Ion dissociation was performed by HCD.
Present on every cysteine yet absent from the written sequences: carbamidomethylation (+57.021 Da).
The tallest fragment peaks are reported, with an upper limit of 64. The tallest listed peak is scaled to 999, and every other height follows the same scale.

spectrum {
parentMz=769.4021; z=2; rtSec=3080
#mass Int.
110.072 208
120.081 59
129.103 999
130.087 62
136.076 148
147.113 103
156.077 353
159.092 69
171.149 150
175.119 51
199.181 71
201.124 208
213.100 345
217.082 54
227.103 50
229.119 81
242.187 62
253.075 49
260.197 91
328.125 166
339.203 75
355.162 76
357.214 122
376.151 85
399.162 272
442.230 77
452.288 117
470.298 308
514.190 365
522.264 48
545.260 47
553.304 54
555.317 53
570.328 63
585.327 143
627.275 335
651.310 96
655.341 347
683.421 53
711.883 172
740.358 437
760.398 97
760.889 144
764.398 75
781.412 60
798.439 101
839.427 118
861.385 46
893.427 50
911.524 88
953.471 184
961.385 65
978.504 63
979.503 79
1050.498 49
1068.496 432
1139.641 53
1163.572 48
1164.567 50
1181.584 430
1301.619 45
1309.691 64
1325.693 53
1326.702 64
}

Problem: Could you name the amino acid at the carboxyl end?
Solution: Histidine, H.

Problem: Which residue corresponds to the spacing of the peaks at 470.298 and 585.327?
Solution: The distance between the peaks is 115.029, which fits the residue mass of aspartate (D), 115.027.

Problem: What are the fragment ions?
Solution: y1 +H (156.077) | y2 +G (213.100) | y3 +D (328.125) | y4 +A (399.162) | y5 +D (514.190) | y6 +L (627.275) | y7 +L (740.358) | y8 +V (839.427) | y9 +N (953.471) | y10 +D (1068.496) | y11 +L (1181.584) | y12 2+ +K (655.341) | y13 2+ +L (711.883) | b2 +DL (229.119) | b3 +K (357.214) | b4 +L (470.298) | b5 +D (585.327) | b7 +NV (798.439) | b8 +L (911.524) | b10 +LD (1139.641) | b12 +AD (1325.693) | y11-H2O (1163.572) | b3-H2O (339.203) | b4-H2O (452.288) | b7-NH3 (781.412) | a2 (201.124) | precursor-H2O 2+ (760.398) | precursor-NH3 2+ (760.889) | int(LK) (242.187) | int(LDNV) (442.230) | immonium H (110.072) | y11-H2O 13C (1164.567) | b12 13C (1326.702)

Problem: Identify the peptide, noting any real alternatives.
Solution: DLKLDNVLLDADGH
Assignment confidence: high, 99%